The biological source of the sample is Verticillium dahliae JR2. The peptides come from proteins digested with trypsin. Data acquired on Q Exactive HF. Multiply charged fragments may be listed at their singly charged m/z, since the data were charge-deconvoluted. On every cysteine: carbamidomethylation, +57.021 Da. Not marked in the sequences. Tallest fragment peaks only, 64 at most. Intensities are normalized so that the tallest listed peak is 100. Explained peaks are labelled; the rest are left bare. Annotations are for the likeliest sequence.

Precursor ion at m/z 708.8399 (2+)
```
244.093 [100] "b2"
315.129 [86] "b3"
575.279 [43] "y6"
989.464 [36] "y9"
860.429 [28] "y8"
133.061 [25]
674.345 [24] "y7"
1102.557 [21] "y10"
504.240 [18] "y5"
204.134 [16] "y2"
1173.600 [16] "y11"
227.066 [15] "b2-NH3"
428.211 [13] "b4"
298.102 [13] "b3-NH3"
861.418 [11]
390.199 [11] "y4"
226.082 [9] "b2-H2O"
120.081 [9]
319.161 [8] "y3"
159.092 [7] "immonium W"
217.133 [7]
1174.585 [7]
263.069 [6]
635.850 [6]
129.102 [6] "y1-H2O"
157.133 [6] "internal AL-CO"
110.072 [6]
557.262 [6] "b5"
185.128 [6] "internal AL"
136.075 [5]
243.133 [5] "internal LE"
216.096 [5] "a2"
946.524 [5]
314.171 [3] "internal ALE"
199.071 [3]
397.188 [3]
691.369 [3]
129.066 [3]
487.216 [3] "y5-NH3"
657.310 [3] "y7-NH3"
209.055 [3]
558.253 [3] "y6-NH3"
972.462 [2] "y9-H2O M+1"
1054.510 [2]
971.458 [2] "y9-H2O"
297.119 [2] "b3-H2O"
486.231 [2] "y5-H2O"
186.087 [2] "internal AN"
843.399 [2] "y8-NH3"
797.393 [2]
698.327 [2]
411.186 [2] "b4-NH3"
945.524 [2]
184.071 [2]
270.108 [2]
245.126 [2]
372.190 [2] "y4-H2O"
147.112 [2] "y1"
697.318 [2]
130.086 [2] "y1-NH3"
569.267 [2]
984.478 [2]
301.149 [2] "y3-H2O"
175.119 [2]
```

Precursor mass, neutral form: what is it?
Neutral mass = 2 × (m/z − 1.00728) = 1415.665 Da.

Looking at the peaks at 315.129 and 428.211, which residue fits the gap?
Between the peaks lies a gap of 113.082, matching leucine or isoleucine (L/I), for which the residue mass is 113.084.

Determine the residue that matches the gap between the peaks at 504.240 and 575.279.
For a gap of 71.039, the match is alanine (A), with residue mass 71.037.

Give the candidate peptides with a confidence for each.
- DQALEWVANADGK (confidence 0.99)

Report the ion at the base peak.
At m/z 244.093 the ion is b2, which denotes the first 2 residues (DQ), charge 1+.